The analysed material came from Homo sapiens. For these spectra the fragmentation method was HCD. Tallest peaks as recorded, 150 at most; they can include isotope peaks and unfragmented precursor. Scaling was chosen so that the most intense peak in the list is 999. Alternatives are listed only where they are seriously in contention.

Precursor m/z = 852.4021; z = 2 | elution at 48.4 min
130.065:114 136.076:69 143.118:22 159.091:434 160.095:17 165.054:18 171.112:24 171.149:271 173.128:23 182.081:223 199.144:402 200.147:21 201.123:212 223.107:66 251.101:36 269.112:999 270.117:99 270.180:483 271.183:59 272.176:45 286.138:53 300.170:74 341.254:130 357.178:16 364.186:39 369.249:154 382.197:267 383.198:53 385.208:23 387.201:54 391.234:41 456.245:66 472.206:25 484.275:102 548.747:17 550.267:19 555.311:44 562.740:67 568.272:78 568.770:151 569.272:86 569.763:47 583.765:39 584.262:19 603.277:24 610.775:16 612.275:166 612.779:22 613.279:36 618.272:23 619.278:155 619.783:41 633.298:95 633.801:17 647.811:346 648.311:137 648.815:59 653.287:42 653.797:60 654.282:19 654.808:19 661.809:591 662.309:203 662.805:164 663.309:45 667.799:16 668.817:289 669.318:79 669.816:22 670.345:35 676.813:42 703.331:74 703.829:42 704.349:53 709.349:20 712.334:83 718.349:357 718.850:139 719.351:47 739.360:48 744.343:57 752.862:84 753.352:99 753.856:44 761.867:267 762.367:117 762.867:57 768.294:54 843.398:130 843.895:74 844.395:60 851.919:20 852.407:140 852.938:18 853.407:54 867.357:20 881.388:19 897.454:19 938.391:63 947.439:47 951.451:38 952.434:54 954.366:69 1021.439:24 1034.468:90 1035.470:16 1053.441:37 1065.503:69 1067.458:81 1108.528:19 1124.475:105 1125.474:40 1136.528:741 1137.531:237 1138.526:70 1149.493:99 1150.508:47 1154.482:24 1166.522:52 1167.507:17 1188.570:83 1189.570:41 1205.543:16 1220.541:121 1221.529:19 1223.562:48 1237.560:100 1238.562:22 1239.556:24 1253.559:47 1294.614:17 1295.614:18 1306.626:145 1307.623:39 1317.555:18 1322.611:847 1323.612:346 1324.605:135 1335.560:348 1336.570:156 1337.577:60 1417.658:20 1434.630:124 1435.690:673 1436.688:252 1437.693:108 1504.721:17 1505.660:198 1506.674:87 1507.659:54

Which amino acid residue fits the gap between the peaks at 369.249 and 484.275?
Difference 115.026, in line with aspartate (D) (residue mass 115.027).

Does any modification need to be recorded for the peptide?
No, nothing to report.

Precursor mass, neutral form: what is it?
1702.790 Da, from (m/z − 1.00728) × 2.

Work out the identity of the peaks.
{"182.08": "y1", "269.11": "y2", "382.20": "y3", "568.27": "y4", "753.35": "y6", "947.44": "y8", "1034.47": "y9", "1149.49": "y10", "1220.54": "y11", "610.78": "y11++", "1335.56": "y12", "1434.63": "y13", "1505.66": "y14", "199.14": "b2", "270.18": "b3", "369.25": "b4", "484.28": "b5", "555.31": "b6", "670.35": "b7", "951.45": "b10", "1065.50": "b11", "1136.53": "b12", "568.77": "b12++", "1322.61": "b13", "661.81": "b13++", "1435.69": "b14", "718.35": "b14++", "761.87": "b15++", "251.10": "y2-H2O", "364.19": "y3-H2O", "550.27": "y4-H2O", "1317.56": "y12-H2O", "739.36": "b8-H2O", "709.35": "b14-H2O++", "1504.72": "b15-H2O", "752.86": "b15-H2O++", "171.15": "a2", "341.25": "a4", "1294.61": "a13", "843.40": "precursor-H2O++", "852.41": "precursor++", "143.12": "VA-CO internal", "171.11": "VA internal", "173.13": "LS-CO internal", "201.12": "LS internal", "272.18": "WL-CO internal", "286.14": "AVD internal", "300.17": "WL internal", "357.18": "AVDA internal", "385.21": "VAVD internal", "387.20": "WLS internal", "136.08": "immonium Y", "159.09": "immonium W", "160.10": "immonium W 13C", "200.15": "b2 13C", "270.12": "y2 13C", "271.18": "b3 13C", "383.20": "y3 13C", "569.27": "b12++ 13C", "662.31": "b13++ 13C", "662.81": "b13++ 13C2", "663.31": "b13++ 13C3", "718.85": "b14++ 13C", "719.35": "b14++ 13C2", "762.37": "b15++ 13C", "762.87": "b15++ 13C2", "843.90": "precursor-H2O++ 13C", "844.40": "precursor-H2O++ 13C2", "1035.47": "y9 13C", "1137.53": "b12 13C", "1138.53": "b12 13C2", "1295.61": "a13 13C", "1323.61": "b13 13C", "1324.61": "b13 13C2", "1336.57": "y12 13C", "1337.58": "y12 13C2", "1436.69": "b14 13C", "1437.69": "b14 13C2", "1506.67": "y14 13C"}

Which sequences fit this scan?
1. VVAVDADSGHNAWLSY (prob. 99%)

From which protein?
Protocadherin gamma-B1 (PCDHGB1, Q9Y5G3), residues 587 to 602; number of other genes with the same peptide: 5.